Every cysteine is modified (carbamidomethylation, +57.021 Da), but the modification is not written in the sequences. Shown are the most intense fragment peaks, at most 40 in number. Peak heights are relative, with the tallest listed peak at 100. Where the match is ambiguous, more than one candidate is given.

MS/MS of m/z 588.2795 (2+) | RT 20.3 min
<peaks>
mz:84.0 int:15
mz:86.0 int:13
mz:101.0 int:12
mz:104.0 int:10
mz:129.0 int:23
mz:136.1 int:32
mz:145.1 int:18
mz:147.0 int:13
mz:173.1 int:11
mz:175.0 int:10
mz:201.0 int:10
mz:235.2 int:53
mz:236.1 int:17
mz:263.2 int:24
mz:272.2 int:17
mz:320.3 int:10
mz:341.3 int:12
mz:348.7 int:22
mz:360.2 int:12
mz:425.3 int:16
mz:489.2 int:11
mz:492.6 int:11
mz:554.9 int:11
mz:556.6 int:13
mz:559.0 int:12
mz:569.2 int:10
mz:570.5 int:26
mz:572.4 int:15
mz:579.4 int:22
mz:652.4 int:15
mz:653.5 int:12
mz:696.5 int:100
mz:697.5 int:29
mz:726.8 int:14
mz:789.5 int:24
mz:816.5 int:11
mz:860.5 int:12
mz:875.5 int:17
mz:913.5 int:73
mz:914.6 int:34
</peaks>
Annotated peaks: 175.0 [y1]; 235.2 [a2]; 263.2 [b2]; 272.2 [y2]; 320.3 [b3]; 348.7 [y6^2+]; 579.4 [parent-18^2+]; 696.5 [y6]; 697.5 [y6 isotope]; 913.5 [y8]; 914.6 [y8 isotope]
Match: YVGCPPTEPR [0.99]
Chemical formula: C51H78N14O16S; Error: +0.3 ppm; Share of listed intensity explained: 48%; Protein: Uncharacterized protein (TGME49_225020, S8G5Q1); Order taken from the database: Y1-V2, P5-E8

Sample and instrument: The sample was taken from Toxoplasma gondii. Cleavage enzyme: trypsin. Instrument of acquisition: Orbitrap Eclipse. Fragment m/z values are accurate only to about 0.5.